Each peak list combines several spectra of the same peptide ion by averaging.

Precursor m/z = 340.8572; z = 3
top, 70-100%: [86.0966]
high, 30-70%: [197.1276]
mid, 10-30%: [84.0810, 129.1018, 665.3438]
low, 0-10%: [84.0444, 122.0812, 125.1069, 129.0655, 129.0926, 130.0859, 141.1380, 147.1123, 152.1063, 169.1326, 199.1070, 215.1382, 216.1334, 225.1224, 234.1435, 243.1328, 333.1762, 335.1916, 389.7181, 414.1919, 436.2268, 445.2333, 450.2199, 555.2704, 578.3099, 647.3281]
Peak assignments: 147.11 -> y1 +K, 234.14 -> y2 +S, 335.19 -> y3 +T, 450.22 -> y4 +D, 578.31 -> y5 +K, 665.34 -> y6 +S, 333.18 -> y6^2, 389.72 -> y7^2 +I, 243.13 -> b2 +LT(fo), 129.10 -> y1-18, 130.09 -> y1-17, 216.13 -> y2-18, 647.33 -> y6-18, 445.23 -> y8-18^2, 225.12 -> b2-18, 215.14 -> a2, 84.08 -> Imm-K-17, 86.10 -> Imm-L/I
Candidate: LT(fo)ISKDTSK
ID confidence: 95%
Alternatives: none found
Mods: formylation on T2
Matched intensity: 80%

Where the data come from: Fragment ions were generated by HCD.